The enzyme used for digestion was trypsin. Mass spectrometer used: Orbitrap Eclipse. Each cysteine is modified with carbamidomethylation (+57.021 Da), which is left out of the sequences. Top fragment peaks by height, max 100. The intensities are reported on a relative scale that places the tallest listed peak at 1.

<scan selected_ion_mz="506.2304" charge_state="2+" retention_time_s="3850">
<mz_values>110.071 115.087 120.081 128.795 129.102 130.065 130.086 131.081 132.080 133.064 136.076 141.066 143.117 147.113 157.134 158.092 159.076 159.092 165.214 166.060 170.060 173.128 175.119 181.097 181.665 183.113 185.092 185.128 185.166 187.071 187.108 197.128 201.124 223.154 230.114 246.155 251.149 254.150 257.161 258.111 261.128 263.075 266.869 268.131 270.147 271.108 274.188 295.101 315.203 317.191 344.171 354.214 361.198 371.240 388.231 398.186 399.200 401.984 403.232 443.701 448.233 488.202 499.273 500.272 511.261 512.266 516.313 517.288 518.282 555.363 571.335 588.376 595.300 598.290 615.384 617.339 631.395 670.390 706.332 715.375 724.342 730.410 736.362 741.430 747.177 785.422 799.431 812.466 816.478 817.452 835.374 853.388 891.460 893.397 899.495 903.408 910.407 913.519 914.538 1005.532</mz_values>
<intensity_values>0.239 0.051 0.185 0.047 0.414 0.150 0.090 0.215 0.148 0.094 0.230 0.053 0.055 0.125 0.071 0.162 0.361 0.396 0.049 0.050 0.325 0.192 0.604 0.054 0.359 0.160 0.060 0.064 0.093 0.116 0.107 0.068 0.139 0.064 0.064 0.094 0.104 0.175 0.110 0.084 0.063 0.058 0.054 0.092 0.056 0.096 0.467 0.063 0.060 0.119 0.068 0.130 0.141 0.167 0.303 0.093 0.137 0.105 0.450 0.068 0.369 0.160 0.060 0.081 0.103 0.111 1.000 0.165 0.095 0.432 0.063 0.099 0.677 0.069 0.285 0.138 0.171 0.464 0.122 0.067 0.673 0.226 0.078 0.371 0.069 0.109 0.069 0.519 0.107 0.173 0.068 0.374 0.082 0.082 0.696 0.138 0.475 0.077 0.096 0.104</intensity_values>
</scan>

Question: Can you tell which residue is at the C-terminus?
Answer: That is arginine (R).

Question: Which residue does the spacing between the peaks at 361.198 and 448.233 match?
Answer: Delta = 87.035; match: serine (S) (residue mass 87.032).

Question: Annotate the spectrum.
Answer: 595.300 = y4; 724.342 = y5; 175.119 = y1; 910.407 = y7; 159.092 = Imm-W; 853.388 = y6; 448.233 = y3; 159.076 = b2; 131.081 = a2; 120.081 = Imm-F; 158.092 = y1-NH3; 361.198 = y2; 706.332 = y5-H2O; 835.374 = y6-H2O; 344.171 = y2-NH3; 141.066 = b2-H2O

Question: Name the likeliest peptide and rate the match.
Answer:
1. TGEEFSWR - very high, 99%
Further peaks fit a co-eluting peptide: ISAADALPVR/2 at m/z 506.79, with 201.124 = b2; 274.188 = y2; 371.240 = y3; 555.363 = y5; 670.390 = y6; 741.430 = y7; 812.466 = y8; 899.495 = y9